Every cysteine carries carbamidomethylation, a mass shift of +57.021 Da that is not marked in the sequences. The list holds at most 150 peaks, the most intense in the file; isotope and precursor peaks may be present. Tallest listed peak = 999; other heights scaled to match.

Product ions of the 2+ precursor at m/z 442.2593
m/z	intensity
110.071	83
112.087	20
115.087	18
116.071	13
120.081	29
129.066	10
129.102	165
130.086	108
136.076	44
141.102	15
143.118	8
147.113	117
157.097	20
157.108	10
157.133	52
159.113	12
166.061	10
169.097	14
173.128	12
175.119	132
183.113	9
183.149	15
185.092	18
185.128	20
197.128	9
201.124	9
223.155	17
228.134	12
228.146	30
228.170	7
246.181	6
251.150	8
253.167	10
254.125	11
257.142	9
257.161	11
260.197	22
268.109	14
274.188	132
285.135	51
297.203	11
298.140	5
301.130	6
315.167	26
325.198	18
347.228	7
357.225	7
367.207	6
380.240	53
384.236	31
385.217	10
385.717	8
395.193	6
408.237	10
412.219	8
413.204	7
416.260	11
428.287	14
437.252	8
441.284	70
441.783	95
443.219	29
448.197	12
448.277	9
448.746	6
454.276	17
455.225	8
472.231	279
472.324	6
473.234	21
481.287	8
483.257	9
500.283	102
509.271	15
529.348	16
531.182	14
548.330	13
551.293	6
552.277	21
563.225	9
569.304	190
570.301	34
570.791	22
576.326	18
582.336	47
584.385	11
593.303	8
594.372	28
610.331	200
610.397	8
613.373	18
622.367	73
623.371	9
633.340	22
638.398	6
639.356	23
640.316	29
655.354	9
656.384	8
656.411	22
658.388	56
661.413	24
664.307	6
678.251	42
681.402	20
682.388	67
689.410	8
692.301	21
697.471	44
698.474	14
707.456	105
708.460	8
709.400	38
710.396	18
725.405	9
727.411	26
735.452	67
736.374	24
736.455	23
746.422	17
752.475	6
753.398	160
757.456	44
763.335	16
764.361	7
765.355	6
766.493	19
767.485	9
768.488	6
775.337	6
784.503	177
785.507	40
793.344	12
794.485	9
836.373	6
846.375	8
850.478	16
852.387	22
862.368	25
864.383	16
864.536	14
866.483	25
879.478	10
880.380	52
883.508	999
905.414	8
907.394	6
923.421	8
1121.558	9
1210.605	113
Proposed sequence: INRPEVR [0.80]
Precursor neutral mass: 882.504 Da
Peak labels: p (883.508), b5 (610.331), y6-NH3 (753.398), y1 (175.119), y2 (274.188), y4 (500.283), a5 (582.336), b6 (709.400), b3 (384.236), y5-NH3 (639.356), imm. R-NH3 (112.087), a6 (681.402), b6 iso1 (710.396), b2 (228.134), y2-NH3 (257.161), y1-H2O (157.108), y3-H2O (385.217), y4-NH3 (483.257), y5 (656.384), b4 (481.287), b5-NH3 (593.303), b3-NH3 (367.207)

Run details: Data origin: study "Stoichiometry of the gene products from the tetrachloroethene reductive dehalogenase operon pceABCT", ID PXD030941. The digesting enzyme was trypsin. Spectrometer: Orbitrap Exploris 480.